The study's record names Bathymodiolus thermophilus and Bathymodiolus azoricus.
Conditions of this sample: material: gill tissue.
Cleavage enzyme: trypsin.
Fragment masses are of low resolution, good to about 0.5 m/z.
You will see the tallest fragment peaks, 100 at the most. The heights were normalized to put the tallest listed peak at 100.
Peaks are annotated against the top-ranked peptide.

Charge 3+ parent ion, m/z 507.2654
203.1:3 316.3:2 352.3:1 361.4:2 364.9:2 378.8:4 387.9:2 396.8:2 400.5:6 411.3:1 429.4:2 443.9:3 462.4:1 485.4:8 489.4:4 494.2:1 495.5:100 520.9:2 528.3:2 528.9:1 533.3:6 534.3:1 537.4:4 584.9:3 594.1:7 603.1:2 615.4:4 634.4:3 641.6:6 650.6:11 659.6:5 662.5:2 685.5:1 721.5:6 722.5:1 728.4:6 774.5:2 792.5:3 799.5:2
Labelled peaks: 203.1 = b(2), 316.3 = b(3), 361.4 = y(7) 2+, 400.5 = b(8) 2+, 443.9 = b(9) 2+, 485.4 = b(10)-H2O 2+, 533.3 = y(5), 534.3 = y(5) M+1, 537.4 = y(11)-H2O 2+, 603.1 = y(12) 2+, 615.4 = b(6), 634.4 = y(6), 650.6 = y(13)-H2O 2+, 659.6 = y(13) 2+, 721.5 = y(7), 722.5 = y(7) M+1, 728.4 = b(7), 792.5 = y(8), 799.5 = b(8)
Top candidate: SDLIDAIASTADLSK
ID confidence: very strong, 99%
Modifications: none | Chemical formula: C64H110N16O26 | Calculated monoisotopic mass: 1518.7777 Da | Error: -2.2 ppm | Backbone bonds with an ion: 7 of 14 | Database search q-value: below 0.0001 | Neutral mass: 1518.774 Da